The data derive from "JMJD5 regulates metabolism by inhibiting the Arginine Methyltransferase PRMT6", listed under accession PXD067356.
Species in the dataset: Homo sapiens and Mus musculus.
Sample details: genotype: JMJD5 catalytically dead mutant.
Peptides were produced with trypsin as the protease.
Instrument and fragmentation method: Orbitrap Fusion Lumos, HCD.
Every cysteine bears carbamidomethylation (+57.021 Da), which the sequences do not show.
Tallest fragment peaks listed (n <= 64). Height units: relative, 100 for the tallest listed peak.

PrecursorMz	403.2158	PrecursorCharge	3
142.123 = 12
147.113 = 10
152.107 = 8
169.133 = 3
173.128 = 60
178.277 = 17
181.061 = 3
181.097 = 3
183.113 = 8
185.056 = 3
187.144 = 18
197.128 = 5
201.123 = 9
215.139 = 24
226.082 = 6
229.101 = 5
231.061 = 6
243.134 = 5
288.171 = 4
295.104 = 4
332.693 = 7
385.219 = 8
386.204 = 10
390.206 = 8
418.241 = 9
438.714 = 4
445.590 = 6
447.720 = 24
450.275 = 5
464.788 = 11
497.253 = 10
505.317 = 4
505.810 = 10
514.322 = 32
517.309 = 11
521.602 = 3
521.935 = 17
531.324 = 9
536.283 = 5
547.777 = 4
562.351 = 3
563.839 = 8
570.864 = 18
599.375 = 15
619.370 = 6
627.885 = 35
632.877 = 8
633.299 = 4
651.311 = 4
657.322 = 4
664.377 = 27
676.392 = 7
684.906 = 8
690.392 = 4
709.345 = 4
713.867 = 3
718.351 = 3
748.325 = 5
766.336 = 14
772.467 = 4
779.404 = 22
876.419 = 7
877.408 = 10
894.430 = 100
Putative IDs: {"LTVN(+0.98)DFVRDK": "99%"}
PTMs: deamidation on N4 | Molecular formula: C53H86N14O18 | Calculated mass: 1206.6245 Da | Bond coverage: 8 of 9 | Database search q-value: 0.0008 | Neutral mass: 1206.626 Da | Residues the ladder does not order: R8-D9
Peak labels: y1 +K at 147.11, y3 +RD at 418.24, y4 +V at 517.31, y5 +F at 664.38, y5^2 at 332.69, y6 +D at 779.40, y6^2 at 390.21, y7 +N(+0.98) at 894.43, y7^2 at 447.72, y8^2 +V at 497.25, y9^2 +T at 547.78, b2 +LT at 215.14, y7-H2O at 876.42, y7-NH3 at 877.41, y7-H2O^2 at 438.71, b2-H2O at 197.13, a2 at 187.14, TV-CO internal at 173.13, TV-H2O internal at 183.11, TV internal at 201.12, N(+0.98)D internal at 231.06